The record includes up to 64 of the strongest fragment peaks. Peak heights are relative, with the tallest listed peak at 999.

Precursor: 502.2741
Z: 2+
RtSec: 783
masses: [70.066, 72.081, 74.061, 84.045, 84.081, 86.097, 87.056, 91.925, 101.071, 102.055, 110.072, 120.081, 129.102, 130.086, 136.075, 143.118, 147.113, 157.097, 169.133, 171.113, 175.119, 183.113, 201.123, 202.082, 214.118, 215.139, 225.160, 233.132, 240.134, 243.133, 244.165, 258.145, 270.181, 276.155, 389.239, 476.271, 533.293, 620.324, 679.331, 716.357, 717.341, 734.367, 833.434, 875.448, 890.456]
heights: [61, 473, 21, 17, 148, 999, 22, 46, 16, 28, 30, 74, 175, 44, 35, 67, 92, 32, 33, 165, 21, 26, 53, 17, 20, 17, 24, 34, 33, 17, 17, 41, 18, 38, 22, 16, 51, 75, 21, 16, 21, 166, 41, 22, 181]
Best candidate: IGVNSGSLEK
Match confidence: secure, 99%
Modifications: none
Chemical formula: C42H74N12O16
Monoisotopic mass: 1002.5346 Da
Mass error: -0.9 ppm
Bond coverage: 9 of 9
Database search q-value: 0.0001
Neutral mass: 1002.534 Da
Residues whose order the peaks leave open: none
Identified fragments: 72.081 is immonium V, 84.045 is immonium E-H2O, 84.081 is immonium K-NH3, 86.097 is immonium L/I, 87.056 is immonium N, 102.055 is immonium E, 129.102 is y1-H2O+, 130.086 is y1-NH3+, 143.118 is a2+, 147.113 is y1+, 157.097 is int GV, 171.113 is b2+, 183.113 is int SL-H2O, 201.123 is int SL, 202.082 is int NS, 214.118 is int VN, 215.139 is int LE-CO, 243.133 is int LE, 258.145 is y2-H2O+, 270.181 is b3+, 276.155 is y2+, 389.239 is y3+, 476.271 is y4+, 533.293 is y5+, 620.324 is y6+, 716.357 is y7-H2O+, 717.341 is y7-NH3+, 734.367 is y7+, 833.434 is y8+, 890.456 is y9+

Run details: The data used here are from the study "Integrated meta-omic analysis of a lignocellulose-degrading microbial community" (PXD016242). The sample: organism: SEM1b microbial consortium (Ruminiclostridium thermocellum, Coprothermobacter proteolyticus, Methanothermobacter thermautotrophicus and others); material: cells from culture; medium: spruce cellulose medium; time: 13 h. The protease here was trypsin. The measurements used Q Exactive as the mass spectrometer and HCD for fragmentation.